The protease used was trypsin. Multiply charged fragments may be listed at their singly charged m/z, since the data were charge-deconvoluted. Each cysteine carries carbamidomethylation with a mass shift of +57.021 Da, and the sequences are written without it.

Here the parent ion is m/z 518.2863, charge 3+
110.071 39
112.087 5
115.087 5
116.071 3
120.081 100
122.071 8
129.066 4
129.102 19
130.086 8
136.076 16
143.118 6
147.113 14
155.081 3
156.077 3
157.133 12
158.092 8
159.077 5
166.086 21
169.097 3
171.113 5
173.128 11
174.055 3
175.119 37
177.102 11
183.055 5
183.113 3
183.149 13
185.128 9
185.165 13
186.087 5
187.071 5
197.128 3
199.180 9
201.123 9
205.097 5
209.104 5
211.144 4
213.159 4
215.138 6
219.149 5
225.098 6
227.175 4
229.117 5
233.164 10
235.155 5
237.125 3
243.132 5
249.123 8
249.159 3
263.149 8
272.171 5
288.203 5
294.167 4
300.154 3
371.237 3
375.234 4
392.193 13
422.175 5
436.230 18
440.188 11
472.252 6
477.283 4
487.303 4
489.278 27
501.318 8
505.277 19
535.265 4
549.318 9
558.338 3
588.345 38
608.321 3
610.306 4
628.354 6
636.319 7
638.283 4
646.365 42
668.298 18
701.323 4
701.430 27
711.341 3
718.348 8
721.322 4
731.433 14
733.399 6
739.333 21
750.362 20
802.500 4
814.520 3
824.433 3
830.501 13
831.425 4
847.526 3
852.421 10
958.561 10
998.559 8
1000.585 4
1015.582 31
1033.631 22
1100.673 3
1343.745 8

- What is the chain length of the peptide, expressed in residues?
  Residue count: 14.

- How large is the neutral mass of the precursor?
  The m/z less the proton mass (1.00728), all multiplied by 3, is 1551.837 Da.

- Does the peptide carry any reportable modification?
  Nope.

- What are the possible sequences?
  HSNTIDALLVNSLR 99%

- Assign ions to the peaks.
  * 110.071 = immonium H
* 112.087 = immonium R-NH3
* 158.092 = y1-NH3
* 175.119 = y1
* 225.098 = b2
* 288.203 = y2
* 300.154 = int IDA
* 375.234 = y3
* 422.175 = b4-H2O
* 440.188 = b4
* 472.252 = y4-NH3
* 489.278 = y4
* 535.265 = b5-H2O
* 588.345 = y5
* 668.298 = b6
* 701.430 = y6
* 711.341 = a7
* 721.322 = b7-H2O
* 739.333 = b7
* 814.520 = y7
* 852.421 = b8
* 1000.585 = y9